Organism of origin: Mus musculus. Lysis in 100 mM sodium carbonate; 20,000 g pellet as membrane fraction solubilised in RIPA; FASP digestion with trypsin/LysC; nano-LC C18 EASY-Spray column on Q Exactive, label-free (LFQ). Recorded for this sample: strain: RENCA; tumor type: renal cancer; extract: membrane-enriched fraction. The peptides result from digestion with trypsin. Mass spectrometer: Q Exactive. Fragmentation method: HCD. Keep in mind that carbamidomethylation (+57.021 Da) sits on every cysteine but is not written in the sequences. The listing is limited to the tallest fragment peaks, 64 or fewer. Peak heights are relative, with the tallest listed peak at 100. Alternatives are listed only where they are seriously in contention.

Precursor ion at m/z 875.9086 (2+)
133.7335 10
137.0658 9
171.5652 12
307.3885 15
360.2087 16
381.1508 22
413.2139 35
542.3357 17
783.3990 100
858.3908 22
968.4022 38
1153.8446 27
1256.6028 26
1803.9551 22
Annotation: 413.2139 = y(3) +HEK, 783.3990 = y(7), 1256.6028 = y(12), 381.1508 = b(3) +DQH, 968.4022 = b(9)
Peptide candidates:
1. DQHNGSLTDPSSVHEK (90%)
Modifications: none
Chemical formula: C71H111N23O29
Monoisotopic mass: 1749.7918 Da
Precursor error: +6.2 ppm
Explained intensity: 60%
Bonds covered: 4 of 15
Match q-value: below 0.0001
Organism: Mus musculus
Order not fixed by the main ion series: D1-H3, G5-D9, P10-V13, H14-K16